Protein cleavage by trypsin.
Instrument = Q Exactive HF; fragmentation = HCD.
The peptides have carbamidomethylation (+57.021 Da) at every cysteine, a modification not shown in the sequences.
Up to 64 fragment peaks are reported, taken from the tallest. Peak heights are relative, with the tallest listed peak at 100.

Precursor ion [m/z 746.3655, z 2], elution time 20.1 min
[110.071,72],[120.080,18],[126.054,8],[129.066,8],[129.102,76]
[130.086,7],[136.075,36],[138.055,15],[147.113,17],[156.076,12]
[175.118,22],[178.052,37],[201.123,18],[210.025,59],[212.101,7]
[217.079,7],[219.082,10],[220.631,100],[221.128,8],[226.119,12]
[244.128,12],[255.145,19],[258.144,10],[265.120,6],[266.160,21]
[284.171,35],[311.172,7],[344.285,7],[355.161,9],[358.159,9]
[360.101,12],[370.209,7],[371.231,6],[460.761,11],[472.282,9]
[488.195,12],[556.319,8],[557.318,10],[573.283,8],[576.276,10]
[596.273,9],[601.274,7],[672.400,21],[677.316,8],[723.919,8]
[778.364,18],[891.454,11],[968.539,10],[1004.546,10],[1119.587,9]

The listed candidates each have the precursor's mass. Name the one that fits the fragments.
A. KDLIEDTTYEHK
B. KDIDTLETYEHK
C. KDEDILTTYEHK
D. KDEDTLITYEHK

Best fit: C

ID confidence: 90%
Assignments: 110.071 is immonium H; 129.102 is y1-H2O; 130.086 is y1-NH3; 136.075 is immonium Y; 147.113 is y1; 226.119 is b2-H2O; 244.128 is b2; 266.160 is y2-H2O; 284.171 is y2; 355.161 is b3-H2O; 358.159 is int. EDI; 360.101 is int. DED; 488.195 is b4; 573.283 is a5; 576.276 is y4; 596.273 is b10-NH3 2+; 601.274 is b5; 677.316 is y5; 778.364 is y6; 891.454 is y7; 1004.546 is y8; 1119.587 is y9